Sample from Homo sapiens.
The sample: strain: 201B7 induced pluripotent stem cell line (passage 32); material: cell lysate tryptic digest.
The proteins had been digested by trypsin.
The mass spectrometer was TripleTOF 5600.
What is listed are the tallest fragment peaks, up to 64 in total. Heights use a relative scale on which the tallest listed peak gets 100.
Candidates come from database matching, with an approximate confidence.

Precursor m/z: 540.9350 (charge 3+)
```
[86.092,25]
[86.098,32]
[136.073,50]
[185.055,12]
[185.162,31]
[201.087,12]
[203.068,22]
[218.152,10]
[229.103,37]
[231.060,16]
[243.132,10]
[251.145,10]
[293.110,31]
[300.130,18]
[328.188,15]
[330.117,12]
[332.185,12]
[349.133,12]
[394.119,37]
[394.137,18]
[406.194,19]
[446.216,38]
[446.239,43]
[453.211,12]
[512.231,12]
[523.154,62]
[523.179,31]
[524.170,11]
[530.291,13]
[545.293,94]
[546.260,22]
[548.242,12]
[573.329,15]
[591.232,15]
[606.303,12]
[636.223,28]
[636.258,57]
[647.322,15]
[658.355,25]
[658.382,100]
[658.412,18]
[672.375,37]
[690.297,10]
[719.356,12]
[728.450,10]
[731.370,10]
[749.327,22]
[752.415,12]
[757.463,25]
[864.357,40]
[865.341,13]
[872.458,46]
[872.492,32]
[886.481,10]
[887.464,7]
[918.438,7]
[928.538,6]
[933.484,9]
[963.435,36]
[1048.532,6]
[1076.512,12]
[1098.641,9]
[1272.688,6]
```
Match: DDYELIDVLVNNAK - 0.99
Calculated mass: 1619.8043 Da | Mass error: -13.0 ppm | Share of listed intensity explained: 41% | Backbone bonds with an ion: 10 of 13 | Source protein: Superkiller complex protein 3 (SKIC3, Q6PGP7) | Location: 1534-1547 | Protein's organism: Homo sapiens | Observed mass: 1619.783 Da | Stretches of unproven order: A13-K14
Peak annotations:
```
[86.092,25] ?
[86.098,32] immonium L/I
[136.073,50] immonium Y
[185.055,12] ?
[185.162,31] ?
[201.087,12] ?
[203.068,22] a2
[218.152,10] y2
[229.103,37] ?
[231.060,16] b2
[243.132,10] ?
[251.145,10] ?
[293.110,31] ?
[300.130,18] int. NNA
[328.188,15] int. IDV
[330.117,12] ?
[332.185,12] ?
[349.133,12] ?
[394.119,37] b3
[394.137,18] ?
[406.194,19] int. YEL
[446.216,38] ?
[446.239,43] y4
[453.211,12] ?
[512.231,12] ?
[523.154,62] ?
[523.179,31] ?
[524.170,11] ?
[530.291,13] ?
[545.293,94] ?
[546.260,22] ?
[548.242,12] ?
[573.329,15] ?
[591.232,15] ?
[606.303,12] ?
[636.223,28] ?
[636.258,57] b5
[647.322,15] ?
[658.355,25] ?
[658.382,100] y6
[658.412,18] ?
[672.375,37] ?
[690.297,10] ?
[719.356,12] ?
[728.450,10] ?
[731.370,10] ?
[749.327,22] b6
[752.415,12] ?
[757.463,25] y7
[864.357,40] b7
[865.341,13] ?
[872.458,46] ?
[872.492,32] y8
[886.481,10] ?
[887.464,7] ?
[918.438,7] ?
[928.538,6] ?
[933.484,9] ?
[963.435,36] b8
[1048.532,6] ?
[1076.512,12] b9
[1098.641,9] y10
[1272.688,6] ?
```